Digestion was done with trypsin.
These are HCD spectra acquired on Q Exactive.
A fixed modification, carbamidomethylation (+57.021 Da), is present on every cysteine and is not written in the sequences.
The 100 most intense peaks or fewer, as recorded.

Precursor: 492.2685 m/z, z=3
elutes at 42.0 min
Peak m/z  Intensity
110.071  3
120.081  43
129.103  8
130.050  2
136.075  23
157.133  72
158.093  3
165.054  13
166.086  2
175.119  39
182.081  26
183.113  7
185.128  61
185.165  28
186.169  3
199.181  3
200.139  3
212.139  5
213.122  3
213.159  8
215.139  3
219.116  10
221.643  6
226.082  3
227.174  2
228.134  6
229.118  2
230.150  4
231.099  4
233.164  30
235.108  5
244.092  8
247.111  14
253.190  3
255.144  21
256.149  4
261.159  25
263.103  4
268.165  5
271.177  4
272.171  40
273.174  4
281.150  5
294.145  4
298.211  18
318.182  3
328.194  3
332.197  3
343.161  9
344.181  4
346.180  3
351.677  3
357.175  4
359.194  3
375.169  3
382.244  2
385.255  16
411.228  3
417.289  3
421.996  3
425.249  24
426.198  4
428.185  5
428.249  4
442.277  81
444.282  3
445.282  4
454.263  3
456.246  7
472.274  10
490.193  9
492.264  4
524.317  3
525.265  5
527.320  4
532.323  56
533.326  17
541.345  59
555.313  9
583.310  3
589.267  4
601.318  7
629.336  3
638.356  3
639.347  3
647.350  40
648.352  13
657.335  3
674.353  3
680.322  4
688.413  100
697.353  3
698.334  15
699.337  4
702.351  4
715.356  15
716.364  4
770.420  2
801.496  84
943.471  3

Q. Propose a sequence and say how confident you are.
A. KTEIENLDFIPR
Confidence: 0.99

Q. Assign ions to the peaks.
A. 120.081 Imm-F, 158.093 y1-NH3, 175.119 y1, 212.139 b2-H2O, 213.122 b2-NH3, 230.150 b2, 255.144 y2-NH3, 256.149 y2-NH3 isotope, 272.171 y2, 273.174 y2 isotope, 343.161 int. NLD, 344.181 int. TEI, 357.175 int. IEN, 359.194 b3, 385.255 y3, 444.282 a4, 454.263 b4-H2O, 472.274 b4, 492.264 precursor 3+, 532.323 y4, 533.326 y4 isotope, 583.310 b5-H2O, 601.318 b5, 629.336 y5-H2O, 647.350 y5, 648.352 y5 isotope, 697.353 b6-H2O, 698.334 b6-NH3, 699.337 b6-NH3 isotope, 715.356 b6, 716.364 b6 isotope, 943.471 b8

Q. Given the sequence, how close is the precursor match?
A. Calculated m/z 492.2682 implies an error of +0.6 ppm.